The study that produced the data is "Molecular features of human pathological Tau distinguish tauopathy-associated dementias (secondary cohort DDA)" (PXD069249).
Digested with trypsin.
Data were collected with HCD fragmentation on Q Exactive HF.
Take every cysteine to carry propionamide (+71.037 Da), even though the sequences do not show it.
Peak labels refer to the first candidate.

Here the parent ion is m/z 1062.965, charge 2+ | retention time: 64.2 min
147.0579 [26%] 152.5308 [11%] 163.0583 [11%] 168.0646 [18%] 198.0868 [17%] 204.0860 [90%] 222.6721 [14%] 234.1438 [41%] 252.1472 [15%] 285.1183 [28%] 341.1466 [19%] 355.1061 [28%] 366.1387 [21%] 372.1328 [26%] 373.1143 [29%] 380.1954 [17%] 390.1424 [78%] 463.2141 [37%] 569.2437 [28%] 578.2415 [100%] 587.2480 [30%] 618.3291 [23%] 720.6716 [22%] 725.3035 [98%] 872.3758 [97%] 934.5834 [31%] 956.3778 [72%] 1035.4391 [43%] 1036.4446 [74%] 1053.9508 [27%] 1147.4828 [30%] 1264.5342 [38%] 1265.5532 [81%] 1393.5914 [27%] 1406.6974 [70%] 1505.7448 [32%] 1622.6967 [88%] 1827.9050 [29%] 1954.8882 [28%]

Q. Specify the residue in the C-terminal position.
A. That is lysine (K).

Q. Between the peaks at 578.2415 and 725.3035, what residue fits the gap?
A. The gap is 147.0620, which matches phenylalanine (F), residue mass 147.0684.

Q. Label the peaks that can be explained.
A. b2-18 = 198.0868, y2 = 234.1438, b3-18 = 372.1328, b3-17 = 373.1143, b3 = 390.1424, y4 = 463.2141, y5 = 578.2415, b5-17 = 587.2480, y6 = 725.3035, y7 = 872.3758, y8 = 1035.4391, precursor-18^2 = 1053.9508, y10 = 1264.5342, y13 = 1622.6967

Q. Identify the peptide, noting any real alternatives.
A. QSCITEQTQYFFDNDSK
P(correct): 99%

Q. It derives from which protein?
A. Voltage-dependent calcium channel subunit alpha-2/delta-1 (CACNA2D1, P54289), residues 972 to 988.

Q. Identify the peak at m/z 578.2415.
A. m/z 578.2415 is due to y5, that is, the last 5 residues (DNDSK), charge 1+.

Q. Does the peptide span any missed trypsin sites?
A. The peptide contains none.